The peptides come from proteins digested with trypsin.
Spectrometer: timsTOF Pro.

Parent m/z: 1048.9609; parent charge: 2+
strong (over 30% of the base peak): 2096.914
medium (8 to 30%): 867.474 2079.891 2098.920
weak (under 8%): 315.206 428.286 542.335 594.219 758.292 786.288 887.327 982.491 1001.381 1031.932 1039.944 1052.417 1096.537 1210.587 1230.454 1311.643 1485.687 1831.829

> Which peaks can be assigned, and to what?
m/z 315.206: y3
m/z 428.286: y4
m/z 542.335: y5
m/z 867.474: y8
m/z 982.491: y9
m/z 1096.537: y10
m/z 1210.587: y11
m/z 1311.643: y12
m/z 1485.687: y13
m/z 786.288: b6
m/z 887.327: b7
m/z 1001.381: b8
m/z 1230.454: b10
m/z 594.219: b5-H2O
m/z 758.292: a6
m/z 1039.944: parent-H2O++
m/z 2096.914: parent

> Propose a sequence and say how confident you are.
#1 TYDTMC(pam)TNNDPNNNLPAK [0.90]

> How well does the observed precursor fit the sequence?
Error +6.4 ppm vs. calculated m/z 1048.9542.